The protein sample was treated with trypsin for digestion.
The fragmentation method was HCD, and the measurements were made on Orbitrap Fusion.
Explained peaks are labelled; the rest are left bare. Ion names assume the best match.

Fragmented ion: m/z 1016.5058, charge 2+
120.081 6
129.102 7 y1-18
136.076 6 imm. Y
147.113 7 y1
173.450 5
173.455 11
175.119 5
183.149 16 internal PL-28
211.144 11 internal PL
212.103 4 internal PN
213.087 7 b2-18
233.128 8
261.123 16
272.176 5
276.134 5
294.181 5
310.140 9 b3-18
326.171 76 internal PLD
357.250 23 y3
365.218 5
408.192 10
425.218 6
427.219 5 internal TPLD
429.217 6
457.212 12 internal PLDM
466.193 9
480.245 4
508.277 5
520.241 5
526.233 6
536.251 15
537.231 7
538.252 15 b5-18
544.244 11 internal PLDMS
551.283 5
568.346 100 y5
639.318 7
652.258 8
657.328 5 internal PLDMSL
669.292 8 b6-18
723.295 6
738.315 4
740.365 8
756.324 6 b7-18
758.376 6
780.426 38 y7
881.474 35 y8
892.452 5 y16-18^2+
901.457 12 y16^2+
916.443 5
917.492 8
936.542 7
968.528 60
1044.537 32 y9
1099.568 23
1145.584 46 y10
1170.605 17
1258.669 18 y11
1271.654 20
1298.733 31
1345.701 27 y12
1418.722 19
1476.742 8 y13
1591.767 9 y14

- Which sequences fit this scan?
  ETPLDMSLTYTPDPNPLK
Confidence in the match: almost certain

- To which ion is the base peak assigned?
  mz=568.346; ion=y5; description=the last 5 residues (PNPLK), charge 1+